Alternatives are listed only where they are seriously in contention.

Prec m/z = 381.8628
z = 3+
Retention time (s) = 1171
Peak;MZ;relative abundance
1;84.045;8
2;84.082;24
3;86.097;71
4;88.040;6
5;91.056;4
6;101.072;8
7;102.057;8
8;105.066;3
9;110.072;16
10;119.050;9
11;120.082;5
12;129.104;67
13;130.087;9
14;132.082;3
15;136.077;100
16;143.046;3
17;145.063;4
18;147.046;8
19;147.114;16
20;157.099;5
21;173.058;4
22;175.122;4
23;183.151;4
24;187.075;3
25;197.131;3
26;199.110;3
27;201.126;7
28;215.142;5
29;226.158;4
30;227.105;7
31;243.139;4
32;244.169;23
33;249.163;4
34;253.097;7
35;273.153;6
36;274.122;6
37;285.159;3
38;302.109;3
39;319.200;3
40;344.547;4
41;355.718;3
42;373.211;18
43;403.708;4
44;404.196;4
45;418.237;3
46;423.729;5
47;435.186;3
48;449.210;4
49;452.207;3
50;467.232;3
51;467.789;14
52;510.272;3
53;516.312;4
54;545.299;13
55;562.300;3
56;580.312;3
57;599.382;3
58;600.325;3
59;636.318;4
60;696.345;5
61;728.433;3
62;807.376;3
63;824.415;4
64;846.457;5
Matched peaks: 84.045: imm. E-H2O | 84.082: imm. K-NH3 | 101.072: imm. Q | 102.057: imm. E | 110.072: imm. H | 129.104: y1-H2O | 130.087: y1-NH3 | 136.077: imm. Y | 147.114: y1 | 285.159: int. GVQ | 373.211: y3 | 403.708: y6-H2O 2+ | 404.196: y6-NH3 2+ | 452.207: int. QWH | 510.272: y4 | 696.345: y5 | 824.415: y6
Match: YGVQWHPEK, highly likely, 90%
Modifications: none | Formula: C54H74N14O14 | Precursor mass error: +13.7 ppm | Bonds covered: 5 of 8 | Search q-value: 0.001 | Measured neutral mass: 1142.567 Da | Peptide ends: one end was not made by the enzyme | Residues whose order the peaks leave open: Y1-V3, P7-E8

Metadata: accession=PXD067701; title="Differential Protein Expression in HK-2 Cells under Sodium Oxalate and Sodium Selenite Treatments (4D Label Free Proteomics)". Species sampled: Homo sapiens. The sample: strain: HK-2; material: cells. Proteins were proteolysed with trypsin. Recorded with HCD fragmentation (instrument: Q Exactive).